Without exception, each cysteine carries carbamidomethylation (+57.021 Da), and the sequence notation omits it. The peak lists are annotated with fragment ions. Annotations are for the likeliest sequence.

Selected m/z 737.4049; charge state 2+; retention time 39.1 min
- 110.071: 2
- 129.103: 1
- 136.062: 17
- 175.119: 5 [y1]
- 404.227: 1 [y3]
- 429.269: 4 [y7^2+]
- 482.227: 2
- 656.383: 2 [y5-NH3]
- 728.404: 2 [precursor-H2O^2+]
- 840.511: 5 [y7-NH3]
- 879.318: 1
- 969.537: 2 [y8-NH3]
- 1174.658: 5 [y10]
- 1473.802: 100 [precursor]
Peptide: LGETSEAILRQTR
How sure: 90%
Modifications: none
Calculated monoisotopic mass: 1472.7947 Da
Error: +0.4 ppm
Backbone bonds with an ion: 4 of 12
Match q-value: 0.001
Precursor neutral mass: 1472.795 Da

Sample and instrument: Runs appear to be phosphoproteomic analyses (HAMMOC phosphopeptide enrichment) of Klebsiella pneumoniae and a magA-related sample. Protease: trypsin.